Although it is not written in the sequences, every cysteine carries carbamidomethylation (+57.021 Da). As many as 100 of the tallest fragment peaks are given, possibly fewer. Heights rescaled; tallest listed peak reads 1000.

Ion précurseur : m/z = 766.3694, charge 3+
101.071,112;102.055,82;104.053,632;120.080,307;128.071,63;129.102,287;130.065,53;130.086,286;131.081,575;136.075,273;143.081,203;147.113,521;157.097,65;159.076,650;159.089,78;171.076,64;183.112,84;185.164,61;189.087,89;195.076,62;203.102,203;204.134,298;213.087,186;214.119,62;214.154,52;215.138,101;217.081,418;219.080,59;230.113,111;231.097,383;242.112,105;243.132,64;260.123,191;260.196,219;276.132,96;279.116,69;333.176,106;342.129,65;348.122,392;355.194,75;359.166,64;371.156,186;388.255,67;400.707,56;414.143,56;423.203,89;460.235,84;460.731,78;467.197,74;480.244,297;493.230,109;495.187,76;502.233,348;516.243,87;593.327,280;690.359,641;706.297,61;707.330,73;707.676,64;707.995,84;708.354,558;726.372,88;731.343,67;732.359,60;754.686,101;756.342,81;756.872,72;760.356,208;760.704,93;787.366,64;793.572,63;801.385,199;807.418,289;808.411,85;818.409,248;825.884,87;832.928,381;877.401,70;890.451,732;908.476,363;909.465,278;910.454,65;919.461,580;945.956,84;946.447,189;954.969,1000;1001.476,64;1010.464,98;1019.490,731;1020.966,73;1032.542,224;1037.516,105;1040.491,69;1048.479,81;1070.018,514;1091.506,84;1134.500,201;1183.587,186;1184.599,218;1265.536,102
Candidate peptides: {"SATEEDTIRMMITQGNMQLK": "99%"}
Modifications: none; Molecular formula: C93H161N27O34S3; Monoisotopic mass: 2296.0861 Da; Mass error: +0.1 ppm; Share of listed intensity explained: 63%; Bonds covered: 14 of 19; Protein match: LYR motif-containing protein 2 (LYRM2, Q9NU23); Organism: Homo sapiens; Neutral mass: 2296.086 Da; Order not shown by the fragments: S1-A2, T7-R9, G15-M17
Fragment annotation: 954.969 = y(16)++, 890.451 = y(15)++, 1019.490 = y(17)++, 159.076 = b(2), 690.359 = y(6), 104.053 = Imm-M, 919.461 = y(8), 131.081 = a(2), 147.113 = y(1), 1070.018 = y(18)++, 217.081 = int(DT), 231.097 = int(TE), 832.928 = y(14)++, 502.233 = b(9)++, 129.102 = y(1)-H2O, 130.086 = y(1)-NH3, 818.409 = y(7), 1032.542 = y(9), 260.196 = y(2), 760.356 = precursor-H2O+++, 203.102 = int(TE-CO), 1134.500 = b(10), 801.385 = y(7)-NH3, 260.123 = b(3), 946.447 = y(16)-NH3++, 371.156 = b(4)-H2O, 213.087 = int(TE-H2O), 101.071 = Imm-Q, 230.113 = int(TQ), 493.230 = b(9)-H2O++, 242.112 = b(3)-H2O, 1265.536 = b(11), 215.138 = int(TI), 1010.464 = b(18)-H2O++, 760.704 = precursor-NH3+++, 189.087 = int(DT-CO), 460.235 = y(8)++, 945.956 = y(16)-H2O++, 102.055 = Imm-E, 388.255 = y(3), 731.343 = b(13)-H2O++

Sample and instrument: Organism of origin: Homo sapiens. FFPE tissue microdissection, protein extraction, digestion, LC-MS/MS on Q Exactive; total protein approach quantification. Digested with trypsin. MS/MS fragmentation: HCD.